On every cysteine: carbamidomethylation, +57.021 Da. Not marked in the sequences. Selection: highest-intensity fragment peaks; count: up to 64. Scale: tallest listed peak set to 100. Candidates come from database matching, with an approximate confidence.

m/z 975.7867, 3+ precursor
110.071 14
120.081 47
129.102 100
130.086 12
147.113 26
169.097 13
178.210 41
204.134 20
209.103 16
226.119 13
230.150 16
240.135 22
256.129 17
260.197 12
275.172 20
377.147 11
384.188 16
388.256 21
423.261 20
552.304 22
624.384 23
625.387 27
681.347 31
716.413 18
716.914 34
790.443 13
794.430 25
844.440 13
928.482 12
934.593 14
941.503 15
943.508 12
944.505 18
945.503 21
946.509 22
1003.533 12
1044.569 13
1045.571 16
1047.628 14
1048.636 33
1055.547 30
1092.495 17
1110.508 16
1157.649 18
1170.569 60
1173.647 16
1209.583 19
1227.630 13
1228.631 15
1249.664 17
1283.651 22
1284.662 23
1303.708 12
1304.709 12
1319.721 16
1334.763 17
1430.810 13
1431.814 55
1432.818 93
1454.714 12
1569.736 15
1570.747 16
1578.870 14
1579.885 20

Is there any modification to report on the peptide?
Yes, the peptide has oxidation on M12.

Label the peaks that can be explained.
147.113 -> y1 +K | 260.197 -> y2 +L | 423.261 -> y3 +Y | 552.304 -> y4 +E | 681.347 -> y5 +E | 794.430 -> y6 +I | 941.503 -> y7 +F | 1055.547 -> y8 +N | 1170.569 -> y9 +D | 1283.651 -> y10 +I | 1454.714 -> y12 +GN | 1569.736 -> y13 +D | 230.150 -> b2 +TK | 1110.508 -> b10 | 1209.583 -> b11 +V | 129.102 -> y1-H2O | 130.086 -> y1-NH3 | 1092.495 -> b10-H2O | 377.147 -> DNF internal | 120.081 -> imm F | 1284.662 -> y10 13C | 1570.747 -> y13 13C

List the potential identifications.
TKFENSNTTSVM[Oxidation]DGNIDNFIEEYLK, confident

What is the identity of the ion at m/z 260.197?
m/z 260.197 = y2; the last 2 residues (LK), charge 1+.